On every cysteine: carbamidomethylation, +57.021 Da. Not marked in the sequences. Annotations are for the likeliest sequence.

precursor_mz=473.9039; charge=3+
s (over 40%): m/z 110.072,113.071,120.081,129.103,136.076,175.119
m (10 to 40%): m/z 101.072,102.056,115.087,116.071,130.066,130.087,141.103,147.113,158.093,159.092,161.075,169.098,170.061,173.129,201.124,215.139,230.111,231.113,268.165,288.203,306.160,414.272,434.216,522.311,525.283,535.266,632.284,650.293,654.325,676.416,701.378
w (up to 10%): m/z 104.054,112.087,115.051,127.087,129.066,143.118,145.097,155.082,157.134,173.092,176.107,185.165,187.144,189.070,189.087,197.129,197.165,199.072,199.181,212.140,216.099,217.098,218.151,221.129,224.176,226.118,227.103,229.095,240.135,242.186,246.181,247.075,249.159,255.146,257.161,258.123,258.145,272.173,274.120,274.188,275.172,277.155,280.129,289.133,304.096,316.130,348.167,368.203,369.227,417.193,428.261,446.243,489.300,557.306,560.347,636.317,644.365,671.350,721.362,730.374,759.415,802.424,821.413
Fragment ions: 175.119: y1 +R, 306.160: y2 +M, 434.216: y3 +Q, 535.266: y4 +T, 650.293: y5 +D, 242.186: b2 +KL, 428.261: b3 +W, 557.306: b4 +E, 671.350: b5 +N, 158.093: y1-17, 289.133: y2-17, 417.193: y3-17, 632.284: y5-18, 224.176: b2-18, 654.325: b5-17, 101.072: immonium Q, 102.056: immonium E, 104.054: immonium M, 112.087: immonium R-17, 159.092: immonium W
Possible peptides: {"KLWENVDTQMR": "secure, 99%"}
PTMs: none
Monoisotopic mass: 1418.6976 Da
Bond coverage: 9 of 10
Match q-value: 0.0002
Protein match: Tyrosine--tRNA ligase, mitochondrial (cyt-18, P12063)
Observed mass: 1418.690 Da
Residues whose order the peaks leave open: K1-L2

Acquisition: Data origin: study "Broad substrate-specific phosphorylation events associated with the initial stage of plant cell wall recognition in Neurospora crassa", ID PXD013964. The sample was prepared from Neurospora crassa. Sample details: strain: FGSC 2489; genotype: wild type; medium: Vogel's salts, pre-grown on 2% sucrose; treatment: D-galacturonic acid + L-rhamnose; dose: 1 mM each; time: 2 minute. Digestion was done with trypsin. Instrument: Q Exactive.